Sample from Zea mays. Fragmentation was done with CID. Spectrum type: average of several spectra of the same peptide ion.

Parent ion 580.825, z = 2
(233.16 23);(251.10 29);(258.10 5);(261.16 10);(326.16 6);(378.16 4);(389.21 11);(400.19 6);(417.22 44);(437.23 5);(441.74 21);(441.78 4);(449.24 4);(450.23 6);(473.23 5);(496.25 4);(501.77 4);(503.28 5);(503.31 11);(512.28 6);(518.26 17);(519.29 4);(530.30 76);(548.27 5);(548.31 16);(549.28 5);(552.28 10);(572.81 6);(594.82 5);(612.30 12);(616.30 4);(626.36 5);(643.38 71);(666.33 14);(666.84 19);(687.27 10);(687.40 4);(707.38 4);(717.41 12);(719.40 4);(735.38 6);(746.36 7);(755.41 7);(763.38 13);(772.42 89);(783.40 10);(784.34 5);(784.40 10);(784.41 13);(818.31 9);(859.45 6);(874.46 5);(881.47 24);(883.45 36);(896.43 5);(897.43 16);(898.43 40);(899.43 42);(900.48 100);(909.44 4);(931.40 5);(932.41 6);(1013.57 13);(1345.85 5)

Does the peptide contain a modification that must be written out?
No reportable modification.

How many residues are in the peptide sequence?
The peptide has 9 residues.

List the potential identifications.
FLQEILQNR
Assignment confidence: confident

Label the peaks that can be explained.
233.16 [a2]; 258.10 [internal-QE]; 261.16 [b2]; 389.21 [b3]; 400.19 [y3-NH3]; 417.22 [y3]; 441.74 [y7-H2O(2+)]; 518.26 [b4]; 530.30 [y4]; 626.36 [y5-NH3]; 643.38 [y5]; 755.41 [y6-NH3]; 772.42 [y6]; 883.45 [y7-NH3]; 900.48 [y7]; 1013.57 [y8]

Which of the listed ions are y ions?
y3, y4, y5, y6, y7 and y8.

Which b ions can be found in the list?
b2, b3 and b4.

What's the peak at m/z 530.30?
m/z 530.30 is identified as y4, representing the last 4 residues (LQNR), charge 1+.

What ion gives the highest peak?
The ion observed at m/z 900.48 is y7. It represents the last 7 residues (QEILQNR), charge 1+.